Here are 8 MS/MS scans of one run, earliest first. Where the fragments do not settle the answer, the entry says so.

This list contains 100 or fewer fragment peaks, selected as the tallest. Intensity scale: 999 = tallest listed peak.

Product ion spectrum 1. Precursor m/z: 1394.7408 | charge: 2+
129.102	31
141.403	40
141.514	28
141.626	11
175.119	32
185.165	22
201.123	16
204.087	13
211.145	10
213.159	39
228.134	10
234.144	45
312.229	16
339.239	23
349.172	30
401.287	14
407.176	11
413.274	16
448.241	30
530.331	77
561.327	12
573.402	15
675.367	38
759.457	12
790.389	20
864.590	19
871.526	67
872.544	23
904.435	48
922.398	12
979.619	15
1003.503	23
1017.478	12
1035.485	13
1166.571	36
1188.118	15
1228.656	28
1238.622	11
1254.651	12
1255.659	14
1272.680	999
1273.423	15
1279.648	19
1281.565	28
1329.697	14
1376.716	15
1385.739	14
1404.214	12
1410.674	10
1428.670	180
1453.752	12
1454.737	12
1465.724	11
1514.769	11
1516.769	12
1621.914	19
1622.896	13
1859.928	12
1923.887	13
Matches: {"VIVTPIKIDENTGQIYVNDNIVDSK via the M+1 peak": "99%"}
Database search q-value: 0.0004
Neutral mass: 2787.467 Da (M+1 peak)
Interpreted peaks:
y_2 +SK: 234.144
y_3 +D: 349.172
y_4 +V: 448.241
y_5 +I: 561.327
y_6 +N: 675.367
y_7 +D: 790.389
y_8 +N: 904.435
y_9 +V: 1003.503
y_10 +Y: 1166.571
y_11 +I: 1279.648
y_17: 1923.887
y_21(2+): 1188.118
y_22(2+) +T: 1238.622
b_2 +VI: 213.159
b_3 +V: 312.229
b_4 +T: 413.274
b_8: 864.590
b_9 +D: 979.619
b_15: 1621.914
y_1-H2O: 129.102
a_2: 185.165
precursor-NH3(2+): 1385.739
internal PIK: 339.239

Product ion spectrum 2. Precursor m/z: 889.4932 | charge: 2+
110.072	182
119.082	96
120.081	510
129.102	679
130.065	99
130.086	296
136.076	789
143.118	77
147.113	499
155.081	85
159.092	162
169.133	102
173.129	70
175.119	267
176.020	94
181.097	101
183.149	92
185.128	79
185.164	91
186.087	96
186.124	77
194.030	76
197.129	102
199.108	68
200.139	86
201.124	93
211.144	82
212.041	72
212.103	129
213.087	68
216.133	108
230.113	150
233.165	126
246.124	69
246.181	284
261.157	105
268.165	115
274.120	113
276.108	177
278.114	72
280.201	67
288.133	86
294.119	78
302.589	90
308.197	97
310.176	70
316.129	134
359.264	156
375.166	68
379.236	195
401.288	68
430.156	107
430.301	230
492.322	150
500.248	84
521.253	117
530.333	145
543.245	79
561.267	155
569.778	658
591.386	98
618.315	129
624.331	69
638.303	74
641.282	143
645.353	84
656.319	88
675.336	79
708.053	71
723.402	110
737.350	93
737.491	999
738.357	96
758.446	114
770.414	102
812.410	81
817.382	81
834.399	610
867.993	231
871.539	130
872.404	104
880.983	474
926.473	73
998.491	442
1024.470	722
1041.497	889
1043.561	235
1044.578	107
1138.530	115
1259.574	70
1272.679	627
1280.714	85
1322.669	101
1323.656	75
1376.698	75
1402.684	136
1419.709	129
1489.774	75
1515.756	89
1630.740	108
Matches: {"[Carbamyl]-AAEDLIRNDPPIALVK": "70%", "other": "30%"}
Neutral mass: 1776.972 Da
Interpreted peaks:
y_1 +K: 147.113
y_2 +V: 246.181
y_3 +L: 359.264
y_4 +A: 430.301
y_7 +PPI: 737.491
b_2 +[Carbamyl]-AA: 186.087
b_4 +ED: 430.156
b_5 +L: 543.245
b_6 +I: 656.319
b_8 +RN: 926.473
b_9 +D: 1041.497
b_9(2+): 521.253
b_10 +P: 1138.530
b_10(2+): 569.778
b_13 +PIA: 1419.709
y_1-H2O: 129.102
y_1-NH3: 130.086
b_6-H2O: 638.303
b_9-NH3: 1024.470
b_10-NH3(2+): 561.267
b_13-NH3: 1402.684
b_14-NH3: 1515.756
precursor-NH3(2+): 880.983
internal PPI: 308.197
internal PPIA: 379.236
internal PPIALV: 591.386

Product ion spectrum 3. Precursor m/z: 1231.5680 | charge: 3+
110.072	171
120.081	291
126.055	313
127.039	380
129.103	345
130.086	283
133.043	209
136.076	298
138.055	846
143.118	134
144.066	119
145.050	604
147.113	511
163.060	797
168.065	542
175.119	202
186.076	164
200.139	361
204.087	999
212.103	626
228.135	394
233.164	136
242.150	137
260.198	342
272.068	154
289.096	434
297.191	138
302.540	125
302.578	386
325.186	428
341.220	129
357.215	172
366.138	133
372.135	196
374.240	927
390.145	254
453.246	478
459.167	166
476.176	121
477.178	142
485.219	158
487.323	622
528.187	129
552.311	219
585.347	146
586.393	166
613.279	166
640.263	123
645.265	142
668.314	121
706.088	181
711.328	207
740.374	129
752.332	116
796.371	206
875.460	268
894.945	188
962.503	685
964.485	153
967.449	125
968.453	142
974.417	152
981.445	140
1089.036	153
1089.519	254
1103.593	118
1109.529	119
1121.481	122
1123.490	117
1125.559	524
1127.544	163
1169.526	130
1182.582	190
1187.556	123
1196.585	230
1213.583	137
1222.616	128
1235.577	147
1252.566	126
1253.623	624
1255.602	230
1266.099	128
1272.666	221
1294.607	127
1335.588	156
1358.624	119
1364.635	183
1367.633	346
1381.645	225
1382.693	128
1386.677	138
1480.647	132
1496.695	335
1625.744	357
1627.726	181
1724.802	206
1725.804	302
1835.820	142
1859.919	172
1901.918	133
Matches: {"C[Carbamidomethyl]QTSSVNGFGTLTC[Carbamidomethyl]PNIQVEDQGAYSC[Carbamidomethyl]EVINIK via the M+3 peak": "50%", "C[Carbamidomethyl]QTSSVNGFGTLTC[Carbamidomethyl]PN[Deamidated]IQVEDQGAYSC[Carbamidomethyl]EVINIK via the M+2 peak": "35%", "C[Carbamidomethyl]QTSSVNGFGTLTC[Carbamidomethyl]PNIQ[Deamidated]VEDQGAYSC[Carbamidomethyl]EVINIK via the M+2 peak": "5%"}
Neutral mass: 3691.682 Da (M+3 peak)
Interpreted peaks under the best match:
y_1 +K: 147.113
y_2 +I: 260.198
y_3 +N: 374.240
y_4 +I: 487.323
y_5 +V: 586.393
y_7 +C[Carbamidomethyl]E: 875.460
y_8 +S: 962.503
y_9 +Y: 1125.559
y_10 +A: 1196.585
y_11 +G: 1253.623
y_13 +DQ: 1496.695
y_14 +E: 1625.744
y_15 +V: 1724.802
y_19(2+): 1089.036
b_2 +C[Carbamidomethyl]Q: 289.096
b_3 +T: 390.145
b_4 +S: 477.178
b_12: 1252.566
y_1-H2O: 129.103
y_1-NH3: 130.086
y_3-NH3: 357.215
y_12-NH3: 1364.635
b_2-NH3: 272.068
b_3-H2O: 372.135
b_4-H2O: 459.167
b_6-H2O: 645.265
b_11-H2O: 1121.481
b_13-H2O: 1335.588
a_1: 133.043
internal PNI: 325.186
internal IQV: 341.220
internal PNIQ: 453.246
internal C[Carbamidomethyl]PNI: 485.219
internal PNIQV: 552.311
imm(F): 120.081
imm(Y): 136.076
y_15 iso1: 1725.804

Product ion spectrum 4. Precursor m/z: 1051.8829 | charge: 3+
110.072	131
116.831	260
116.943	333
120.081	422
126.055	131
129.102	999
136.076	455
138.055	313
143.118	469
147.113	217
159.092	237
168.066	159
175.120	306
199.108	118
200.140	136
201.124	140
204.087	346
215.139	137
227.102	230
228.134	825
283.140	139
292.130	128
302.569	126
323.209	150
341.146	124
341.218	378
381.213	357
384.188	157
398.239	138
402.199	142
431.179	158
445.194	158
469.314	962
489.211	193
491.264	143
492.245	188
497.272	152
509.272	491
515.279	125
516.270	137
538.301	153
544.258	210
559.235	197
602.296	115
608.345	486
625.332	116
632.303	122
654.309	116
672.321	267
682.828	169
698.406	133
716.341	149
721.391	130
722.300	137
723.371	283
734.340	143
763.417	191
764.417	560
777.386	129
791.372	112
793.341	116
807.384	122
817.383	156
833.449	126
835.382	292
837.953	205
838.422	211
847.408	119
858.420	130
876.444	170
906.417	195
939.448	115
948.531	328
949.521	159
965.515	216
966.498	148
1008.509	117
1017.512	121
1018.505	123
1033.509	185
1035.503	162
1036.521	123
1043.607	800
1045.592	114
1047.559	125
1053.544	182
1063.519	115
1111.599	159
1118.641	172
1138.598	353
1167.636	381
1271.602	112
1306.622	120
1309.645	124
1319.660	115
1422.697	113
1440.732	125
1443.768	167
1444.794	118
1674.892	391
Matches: {"GDKTIFDVPNNYLPENYKPIGVQLFNR via the M+2 peak": "90%"}
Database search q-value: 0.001
Neutral mass: 3152.627 Da (M+2 peak)
Interpreted peaks:
y_1 +R: 175.120
y_7: 833.449
y_9 +PI: 1043.607
y_14: 1674.892
y_14(2+): 837.953
y_19(2+): 1138.598
b_4: 402.199
b_5 +I: 515.279
b_7 +FD: 777.386
b_8 +V: 876.444
b_12(2+): 682.828
b_3-H2O: 283.140
b_4-H2O: 384.188
b_5-H2O: 497.272
b_8-H2O: 858.420
imm(F): 120.081
imm(Y): 136.076

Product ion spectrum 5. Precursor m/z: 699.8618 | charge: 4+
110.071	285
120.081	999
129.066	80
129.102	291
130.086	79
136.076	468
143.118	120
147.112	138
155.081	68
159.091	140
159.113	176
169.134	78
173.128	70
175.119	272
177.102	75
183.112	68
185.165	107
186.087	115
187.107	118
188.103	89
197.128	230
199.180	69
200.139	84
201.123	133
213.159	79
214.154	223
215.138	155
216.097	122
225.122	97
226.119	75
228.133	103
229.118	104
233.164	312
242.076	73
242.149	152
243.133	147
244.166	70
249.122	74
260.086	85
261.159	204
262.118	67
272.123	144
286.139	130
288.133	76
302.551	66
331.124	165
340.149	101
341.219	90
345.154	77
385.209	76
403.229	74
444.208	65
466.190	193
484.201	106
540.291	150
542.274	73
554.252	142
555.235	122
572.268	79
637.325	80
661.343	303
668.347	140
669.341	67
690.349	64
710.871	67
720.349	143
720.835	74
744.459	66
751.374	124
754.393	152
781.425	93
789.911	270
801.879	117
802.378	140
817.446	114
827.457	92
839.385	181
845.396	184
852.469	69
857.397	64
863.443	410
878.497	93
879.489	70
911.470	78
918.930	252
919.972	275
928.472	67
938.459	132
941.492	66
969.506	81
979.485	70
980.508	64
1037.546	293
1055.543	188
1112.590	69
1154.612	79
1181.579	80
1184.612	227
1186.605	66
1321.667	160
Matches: {"QLDSGAIGDVLFASVHFGQALQHVER via the M+2 peak": "99%"}
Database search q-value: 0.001
Neutral mass: 2795.418 Da (M+2 peak)
Interpreted peaks:
y_1 +R: 175.119
y_3 +VE: 403.229
y_4 +H: 540.291
y_5 +Q: 668.347
y_6 +L: 781.425
y_7 +A: 852.469
y_8 +Q: 980.508
y_9 +G: 1037.546
y_10 +F: 1184.612
y_11 +H: 1321.667
y_11(2+): 661.343
y_12(2+) +V: 710.871
y_13(2+) +S: 754.393
y_14(2+) +A: 789.911
y_15(2+) +F: 863.443
y_16(2+) +L: 919.972
y_17(2+) +V: 969.506
y_19(2+) +GD: 1055.543
b_2 +QL: 242.149
b_4 +DS: 444.208
b_6 +GA: 572.268
b_9 +IGD: 857.397
y_16-NH3(2+): 911.470
b_2-NH3: 225.122
b_3-NH3: 340.149
b_5-NH3: 484.201
b_6-H2O: 554.252
b_6-NH3: 555.235
b_9-H2O: 839.385
b_10-H2O: 938.459
a_2: 214.154
internal GA: 129.066
internal SV-CO: 159.113
internal VL-CO: 185.165
internal GQ: 186.087
internal SV: 187.107
internal LD-CO: 201.123
internal VL: 213.159
internal SGA: 216.097
internal LD: 229.118
internal LF-CO: 233.164
internal DSG-H2O: 242.076
internal DSG: 260.086
internal LF: 261.159
internal GDV: 272.123
internal IGD: 286.139
internal DSGA: 331.124
internal IGDV: 385.209
imm(H): 110.071
imm(F): 120.081

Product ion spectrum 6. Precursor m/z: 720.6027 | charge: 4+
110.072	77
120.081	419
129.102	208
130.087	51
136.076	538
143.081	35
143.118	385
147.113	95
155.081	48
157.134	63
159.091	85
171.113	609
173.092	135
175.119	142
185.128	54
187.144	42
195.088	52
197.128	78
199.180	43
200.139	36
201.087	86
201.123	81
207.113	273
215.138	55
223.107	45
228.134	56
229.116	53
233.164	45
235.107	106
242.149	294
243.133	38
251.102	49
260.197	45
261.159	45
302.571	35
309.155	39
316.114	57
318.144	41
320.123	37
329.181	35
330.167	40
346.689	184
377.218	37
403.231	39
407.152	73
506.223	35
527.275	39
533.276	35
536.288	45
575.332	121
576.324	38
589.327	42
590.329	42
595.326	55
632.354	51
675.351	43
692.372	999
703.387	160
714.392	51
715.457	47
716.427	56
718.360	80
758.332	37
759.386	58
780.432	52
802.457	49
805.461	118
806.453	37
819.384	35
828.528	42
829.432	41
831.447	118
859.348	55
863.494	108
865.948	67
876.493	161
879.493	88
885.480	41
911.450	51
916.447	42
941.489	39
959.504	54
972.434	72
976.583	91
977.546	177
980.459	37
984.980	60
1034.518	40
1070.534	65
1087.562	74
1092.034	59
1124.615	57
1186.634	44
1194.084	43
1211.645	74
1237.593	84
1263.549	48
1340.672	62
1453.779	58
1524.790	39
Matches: {"VAAYSGFDVFC[Carbamidomethyl]HALESFTAIPYKER via the M+1 peak": "99%"}
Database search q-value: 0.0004
Neutral mass: 2878.382 Da (M+1 peak)
Interpreted peaks:
y_1 +R: 175.119
y_4 +YKE: 595.326
y_5 +P: 692.372
y_5(2+): 346.689
y_6 +I: 805.461
y_6(2+): 403.231
y_7 +A: 876.493
y_8 +T: 977.546
y_9 +F: 1124.615
y_10 +S: 1211.645
y_11 +E: 1340.672
y_12 +L: 1453.779
y_13 +A: 1524.790
y_14(2+) +H: 831.447
y_15(2+) +C[Carbamidomethyl]: 911.450
y_16(2+) +F: 984.980
y_17(2+) +V: 1034.518
y_18(2+) +D: 1092.034
y_20(2+) +GF: 1194.084
y_21(2+) +S: 1237.593
b_2 +VA: 171.113
b_3 +A: 242.149
y_5-NH3: 675.351
a_2: 143.118
internal AA: 143.081
internal TA-H2O: 155.081
internal AL-CO: 157.134
internal TA: 173.092
internal AL: 185.128
internal AY-CO: 207.113
internal LE-CO: 215.138
internal YS-CO: 223.107
internal AY: 235.107
internal LE: 243.133
internal YS: 251.102
internal GFD: 320.123
internal LES: 330.167
imm(H): 110.072
imm(F): 120.081
imm(Y): 136.076

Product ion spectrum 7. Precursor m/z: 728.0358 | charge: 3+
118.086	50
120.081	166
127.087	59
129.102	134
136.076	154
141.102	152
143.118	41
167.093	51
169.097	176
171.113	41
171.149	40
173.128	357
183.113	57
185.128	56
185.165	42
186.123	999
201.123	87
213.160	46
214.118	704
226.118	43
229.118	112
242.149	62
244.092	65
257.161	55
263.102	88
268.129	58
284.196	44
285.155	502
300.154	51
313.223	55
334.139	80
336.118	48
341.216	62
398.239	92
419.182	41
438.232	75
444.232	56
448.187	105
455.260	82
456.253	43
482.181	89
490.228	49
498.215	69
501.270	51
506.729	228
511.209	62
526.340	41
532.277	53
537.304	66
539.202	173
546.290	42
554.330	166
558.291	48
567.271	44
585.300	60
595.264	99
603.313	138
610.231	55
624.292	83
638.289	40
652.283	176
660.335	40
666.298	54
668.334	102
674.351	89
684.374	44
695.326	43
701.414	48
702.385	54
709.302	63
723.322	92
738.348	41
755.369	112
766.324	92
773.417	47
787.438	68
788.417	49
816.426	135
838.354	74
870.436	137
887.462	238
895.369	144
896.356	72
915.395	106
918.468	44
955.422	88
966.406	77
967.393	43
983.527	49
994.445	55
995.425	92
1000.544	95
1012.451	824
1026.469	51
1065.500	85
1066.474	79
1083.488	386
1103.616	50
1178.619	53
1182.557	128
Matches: {"NVALGVFDALVAPC[Carbamidomethyl]SH[Carbamidomethyl]INEV": "70%", "other": "30%"}
Neutral mass: 2181.086 Da
Interpreted peaks:
y_1 +V: 118.086
y_5: 668.334
y_6 +S: 755.369
y_7 +C[Carbamidomethyl]: 915.395
y_8 +P: 1012.451
y_8(2+): 506.729
y_9 +A: 1083.488
y_10 +V: 1182.557
b_2 +NV: 214.118
b_3 +A: 285.155
b_4 +L: 398.239
b_5 +G: 455.260
b_6 +V: 554.330
b_8 +FD: 816.426
b_9 +A: 887.462
b_10 +L: 1000.544
y_2-H2O: 229.118
y_6-NH3: 738.348
y_8-H2O: 994.445
y_8-NH3: 995.425
y_8-NH3(2+): 498.215
b_3-NH3: 268.129
b_5-NH3: 438.232
b_6-NH3: 537.304
b_7-NH3: 684.374
b_9-NH3: 870.436
b_10-NH3: 983.527
a_2: 186.123
a_3: 257.161
internal AP-CO: 141.102
internal VA-CO: 143.118
internal AP: 169.097
internal VA: 171.113
internal AL: 185.128
internal LV-CO: 185.165
internal LV: 213.160
internal ALG: 242.149
internal NE: 244.092
internal FD: 263.102
internal VAL: 284.196
internal DAL: 300.154
internal FDA: 334.139
internal VALG: 341.216
internal PC[Carbamidomethyl]SH[Carbamidomethyl]: 539.202
internal PC[Carbamidomethyl]SH[Carbamidomethyl]I: 652.283
internal PC[Carbamidomethyl]SH[Carbamidomethyl]IN: 766.324
imm(F): 120.081

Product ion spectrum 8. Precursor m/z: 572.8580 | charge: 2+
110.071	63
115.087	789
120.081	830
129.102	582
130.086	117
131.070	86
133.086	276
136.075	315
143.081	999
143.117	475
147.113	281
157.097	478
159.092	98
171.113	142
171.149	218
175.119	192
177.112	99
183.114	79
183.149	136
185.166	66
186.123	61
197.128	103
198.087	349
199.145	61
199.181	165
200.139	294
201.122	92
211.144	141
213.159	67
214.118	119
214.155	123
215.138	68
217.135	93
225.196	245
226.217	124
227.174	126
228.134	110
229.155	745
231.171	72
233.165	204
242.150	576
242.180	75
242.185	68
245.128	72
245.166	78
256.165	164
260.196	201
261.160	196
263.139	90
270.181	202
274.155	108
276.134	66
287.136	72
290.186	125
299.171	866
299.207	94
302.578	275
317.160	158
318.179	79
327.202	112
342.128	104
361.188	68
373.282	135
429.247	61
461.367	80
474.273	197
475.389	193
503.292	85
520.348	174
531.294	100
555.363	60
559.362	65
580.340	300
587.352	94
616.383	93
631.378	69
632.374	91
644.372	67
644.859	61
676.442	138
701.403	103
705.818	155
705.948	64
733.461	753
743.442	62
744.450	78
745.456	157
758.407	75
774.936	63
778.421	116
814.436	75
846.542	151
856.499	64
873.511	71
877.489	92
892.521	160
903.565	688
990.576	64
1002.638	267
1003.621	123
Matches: {"[Carbamyl]-VVGLGGVFLLK": "90%"}
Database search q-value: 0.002
Neutral mass: 1143.701 Da
Interpreted peaks:
y_1 +K: 147.113
y_2 +L: 260.196
y_3 +L: 373.282
y_4 +F: 520.348
y_6 +GV: 676.442
y_7 +G: 733.461
y_8 +L: 846.542
y_9 +G: 903.565
y_10 +V: 1002.638
b_1 +[Carbamyl]-V: 143.081
b_2 +V: 242.150
b_3 +G: 299.171
y_1-H2O: 129.102
y_1-NH3: 130.086
y_2-H2O: 242.185
a_1: 115.087
a_2: 214.155
internal GGV: 214.118
internal GLG: 228.134
internal VGL: 270.181
internal VGLG: 327.202
internal GGVF: 361.188
imm(F): 120.081

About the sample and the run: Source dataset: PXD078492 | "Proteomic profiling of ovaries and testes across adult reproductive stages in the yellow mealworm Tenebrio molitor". Material from Tenebrio molitor was analysed. Gonad proteins digested to peptides; EASY-nLC 1200 with C18 trap and 15 cm analytical column, 120-min gradient, Q Exactive HF, data-dependent acquisition. The sample: material: ovary; time: 1 days post-eclosion. Protein cleavage by trypsin. The fragmentation method was HCD, and the measurements were made on Q Exactive HF.